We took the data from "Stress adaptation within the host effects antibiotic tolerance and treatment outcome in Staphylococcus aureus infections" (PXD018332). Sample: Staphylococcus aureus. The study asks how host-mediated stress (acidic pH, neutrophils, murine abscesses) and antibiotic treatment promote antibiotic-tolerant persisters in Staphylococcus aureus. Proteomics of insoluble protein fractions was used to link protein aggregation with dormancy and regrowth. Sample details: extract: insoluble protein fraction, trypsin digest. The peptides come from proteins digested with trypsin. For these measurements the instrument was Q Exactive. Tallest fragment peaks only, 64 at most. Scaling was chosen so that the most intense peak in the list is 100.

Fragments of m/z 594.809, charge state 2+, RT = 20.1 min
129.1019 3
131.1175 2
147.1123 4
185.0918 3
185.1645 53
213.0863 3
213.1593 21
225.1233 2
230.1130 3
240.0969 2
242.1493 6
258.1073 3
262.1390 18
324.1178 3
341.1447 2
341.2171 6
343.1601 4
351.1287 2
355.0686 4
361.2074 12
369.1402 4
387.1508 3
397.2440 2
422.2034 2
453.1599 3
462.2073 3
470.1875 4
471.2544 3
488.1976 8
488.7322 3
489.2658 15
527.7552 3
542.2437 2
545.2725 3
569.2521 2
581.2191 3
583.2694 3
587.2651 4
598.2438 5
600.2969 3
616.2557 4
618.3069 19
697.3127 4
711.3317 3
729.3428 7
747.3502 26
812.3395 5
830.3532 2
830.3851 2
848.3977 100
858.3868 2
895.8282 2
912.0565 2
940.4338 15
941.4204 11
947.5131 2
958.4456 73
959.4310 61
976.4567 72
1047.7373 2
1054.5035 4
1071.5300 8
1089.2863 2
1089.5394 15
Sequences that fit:
  VLQTEEQVDK | secure
Calculated monoisotopic mass: 1187.6034 Da; Matched intensity: 83%; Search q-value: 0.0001; From protein: Tyrosine--tRNA ligase (tyrS, Q99TD5); Protein positions: 89-98; Protein's organism: Staphylococcus aureus; Precursor neutral mass: 1187.603 Da
Annotated peaks:
ion	m/z
y1-H2O	129.1019
y1	147.1123
a2	185.1645
b2	213.1593
internal QT	230.1130
internal EQ-H2O	240.0969
internal LQ	242.1493
internal EQ	258.1073
y2	262.1390
b3	341.2171
internal QVD	343.1601
y3	361.2074
internal EEQ-H2O	369.1402
internal EEQ	387.1508
y4-H2O	471.2544
internal QTEE	488.1976
y8^2+	488.7322
y4	489.2658
y9^2+	545.2725
y5-H2O	600.2969
y5	618.3069
y6-H2O	729.3428
y6	747.3502
y7-H2O	830.3851
y7	848.3977
y8-H2O	958.4456
y8-NH3	959.4310
y8	976.4567
y9-H2O	1071.5300
y9	1089.5394